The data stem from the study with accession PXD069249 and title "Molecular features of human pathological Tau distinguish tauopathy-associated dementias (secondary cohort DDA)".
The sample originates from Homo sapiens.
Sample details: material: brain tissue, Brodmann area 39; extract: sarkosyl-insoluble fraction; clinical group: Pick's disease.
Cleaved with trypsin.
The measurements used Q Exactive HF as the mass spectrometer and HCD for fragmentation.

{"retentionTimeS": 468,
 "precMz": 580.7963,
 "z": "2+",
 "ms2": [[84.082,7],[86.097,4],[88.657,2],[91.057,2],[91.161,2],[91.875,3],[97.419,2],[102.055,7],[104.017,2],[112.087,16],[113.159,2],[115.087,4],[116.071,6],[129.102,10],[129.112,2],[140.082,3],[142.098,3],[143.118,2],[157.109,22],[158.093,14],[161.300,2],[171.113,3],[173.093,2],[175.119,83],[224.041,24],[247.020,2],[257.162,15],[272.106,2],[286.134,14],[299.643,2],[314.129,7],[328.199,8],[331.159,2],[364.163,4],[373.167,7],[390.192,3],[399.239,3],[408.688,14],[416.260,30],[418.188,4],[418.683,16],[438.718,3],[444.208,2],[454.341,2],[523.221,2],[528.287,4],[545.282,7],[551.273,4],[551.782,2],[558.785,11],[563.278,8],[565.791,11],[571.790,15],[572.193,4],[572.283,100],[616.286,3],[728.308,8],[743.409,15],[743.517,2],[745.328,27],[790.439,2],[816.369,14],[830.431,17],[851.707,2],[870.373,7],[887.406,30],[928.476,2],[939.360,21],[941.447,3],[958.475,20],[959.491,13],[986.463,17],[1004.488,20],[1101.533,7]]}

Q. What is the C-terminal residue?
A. Arginine, written R.

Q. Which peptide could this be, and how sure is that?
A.
1. RC[Propionamide]SPTEAAVR (0.99)

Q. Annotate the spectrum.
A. 102.055 Imm-E | 112.087 Imm-R-NH3 | 129.112 a1 | 143.118 AV-CO internal | 157.109 y1-H2O | 158.093 y1-NH3 | 171.113 AV internal | 175.119 y1 | 257.162 y2-NH3 | 299.643 b5-H2O(2+) | 314.129 b2-NH3 | 328.199 y3-NH3 | 331.159 b2 | 364.163 b6-H2O(2+) | 373.167 b6(2+) | 390.192 a3 | 399.239 y4-NH3 | 408.688 b7(2+) | 416.260 y4 | 418.188 b3 | 444.208 b8(2+) | 528.287 y5-NH3 | 571.790 prec-H2O(2+) | 572.283 prec-NH3(2+) | 616.286 b5 | 728.308 b6-NH3 | 743.409 y7 | 745.328 b6 | 816.369 b7 | 830.431 y8 | 870.373 b8-NH3 | 887.406 b8 | 958.475 a9 | 986.463 b9 | 1004.488 y9

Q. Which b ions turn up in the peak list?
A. b2, b3, b5, b6, b7, b8 and b9.

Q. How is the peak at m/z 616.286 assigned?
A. The peak at m/z 616.286 is the ion b5, which here means the first 5 residues (RCSPT), charge 1+.

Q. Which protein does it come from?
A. Hyaluronan and proteoglycan link protein 1 (HAPLN1, P10915), residues 324 to 333.